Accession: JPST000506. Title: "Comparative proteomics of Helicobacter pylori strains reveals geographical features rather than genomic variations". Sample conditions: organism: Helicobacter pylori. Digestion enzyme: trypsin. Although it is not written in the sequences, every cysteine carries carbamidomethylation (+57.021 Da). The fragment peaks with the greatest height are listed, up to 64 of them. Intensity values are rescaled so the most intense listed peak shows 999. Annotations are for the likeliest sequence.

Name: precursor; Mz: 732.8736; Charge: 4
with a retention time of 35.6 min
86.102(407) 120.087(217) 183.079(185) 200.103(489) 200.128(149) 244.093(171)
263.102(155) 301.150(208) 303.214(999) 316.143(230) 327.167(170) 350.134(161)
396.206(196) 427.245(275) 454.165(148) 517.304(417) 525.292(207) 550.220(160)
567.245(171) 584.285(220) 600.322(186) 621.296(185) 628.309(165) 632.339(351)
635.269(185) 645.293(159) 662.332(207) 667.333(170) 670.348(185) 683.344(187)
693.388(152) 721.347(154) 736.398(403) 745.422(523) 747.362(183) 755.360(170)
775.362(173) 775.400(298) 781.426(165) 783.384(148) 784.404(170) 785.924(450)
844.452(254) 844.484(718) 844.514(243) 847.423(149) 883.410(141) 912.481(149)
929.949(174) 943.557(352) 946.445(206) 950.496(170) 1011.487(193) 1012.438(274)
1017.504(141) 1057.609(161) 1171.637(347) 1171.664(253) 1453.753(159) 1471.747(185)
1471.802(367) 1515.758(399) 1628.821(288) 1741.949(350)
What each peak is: y2 (303.214); y4 (517.304); y5 (632.339); y6 (745.422); y7 (844.484); y8 (943.557); y9 (1057.609); y10 (1171.637); y13 (1471.802); y13 2+ (736.398); y14 2+ (785.924); b2 (200.103); b7 (775.400); b9 (946.445); b10 (1017.504); y13-H2O (1453.753); b2-NH3 (183.079); b6-NH3 (645.293); internal-FD (263.102); internal-VSN (301.150); internal-FDS (350.134)
Ranked matches:
1. AQFDSLIGNANNLVSNVNNVVLDVDKR (secure)
Molecular formula: C125H206N38O43; Calculated mass: 2927.5101 Da; Precursor mass error: -15.3 ppm; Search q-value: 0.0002; Organism: Helicobacter pylori; Order taken from the database: A1-Q2, F3-I7, G8-N9, N11-L13, S15-V17, V24-D25, K26-R27